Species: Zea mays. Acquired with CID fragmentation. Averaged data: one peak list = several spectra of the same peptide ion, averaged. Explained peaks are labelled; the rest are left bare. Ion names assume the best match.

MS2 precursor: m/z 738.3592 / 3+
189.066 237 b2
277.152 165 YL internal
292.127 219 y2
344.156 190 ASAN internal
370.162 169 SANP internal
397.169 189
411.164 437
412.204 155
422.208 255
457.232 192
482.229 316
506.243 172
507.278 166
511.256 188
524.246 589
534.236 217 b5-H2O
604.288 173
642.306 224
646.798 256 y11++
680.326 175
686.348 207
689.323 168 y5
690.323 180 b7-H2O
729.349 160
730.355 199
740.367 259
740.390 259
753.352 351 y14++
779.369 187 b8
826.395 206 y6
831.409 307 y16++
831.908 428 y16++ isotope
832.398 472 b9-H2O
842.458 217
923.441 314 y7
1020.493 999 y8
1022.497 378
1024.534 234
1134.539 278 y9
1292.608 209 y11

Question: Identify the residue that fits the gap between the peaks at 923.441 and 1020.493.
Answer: The gap is 97.052, which matches proline (P), residue mass 97.053.

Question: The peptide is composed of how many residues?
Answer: 21 amino acid residues.

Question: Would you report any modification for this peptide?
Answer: Yes. The peptide carries the following: carbamidomethylation on C21.

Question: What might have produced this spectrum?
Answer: MGSYLGVAAASANPPHFIHLC[Carbamidomethyl]
Estimated confidence: 99%

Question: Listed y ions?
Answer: y2, y5, y6, y7, y8, y9, y11, y14 and y16.